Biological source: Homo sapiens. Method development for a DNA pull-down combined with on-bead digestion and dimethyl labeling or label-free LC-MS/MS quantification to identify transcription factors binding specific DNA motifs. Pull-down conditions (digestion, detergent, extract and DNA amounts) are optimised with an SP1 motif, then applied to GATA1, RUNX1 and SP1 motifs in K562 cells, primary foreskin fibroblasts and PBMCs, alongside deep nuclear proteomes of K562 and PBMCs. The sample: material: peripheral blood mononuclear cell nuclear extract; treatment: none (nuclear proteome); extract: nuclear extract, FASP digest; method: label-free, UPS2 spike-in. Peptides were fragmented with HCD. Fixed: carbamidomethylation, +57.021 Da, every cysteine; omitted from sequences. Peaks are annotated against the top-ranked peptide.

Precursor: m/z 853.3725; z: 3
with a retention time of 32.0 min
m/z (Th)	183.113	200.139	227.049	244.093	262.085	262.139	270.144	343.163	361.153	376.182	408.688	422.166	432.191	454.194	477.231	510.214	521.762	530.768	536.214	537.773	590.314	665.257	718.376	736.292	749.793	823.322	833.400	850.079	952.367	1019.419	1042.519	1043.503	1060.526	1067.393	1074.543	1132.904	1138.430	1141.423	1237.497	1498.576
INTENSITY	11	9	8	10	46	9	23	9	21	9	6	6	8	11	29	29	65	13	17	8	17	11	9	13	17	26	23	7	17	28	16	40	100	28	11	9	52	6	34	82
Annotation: int. AK = 200.139; int. NE = 244.093; int. TC = 262.085; y2 = 262.139; int. NEV = 343.163; int. TCV = 361.153; y3 = 422.166; int. TCVA = 432.191; int. VTEF = 477.231; b9-H2O++ = 521.762; b9++ = 530.768; y4 = 536.214; y5 = 665.257; y6 = 736.292; y13++ = 749.793; y7 = 823.322; y8 = 952.367; b9-H2O = 1042.519; b9-NH3 = 1043.503; b9 = 1060.526; y9 = 1067.393; y10 = 1138.430; y11 = 1237.497; y13 = 1498.576
Possible peptides:
#1 [+42.0106]-VNEVTEFAKTCVADESAENCDK (55%)
#2 VNEVTEFAK[+42.0106]TCVADESAENCDK (40%)
From protein: Albumin (ALB, P02768)
Location: 67-88
Protein's organism: Homo sapiens
Observed mass: 2557.096 Da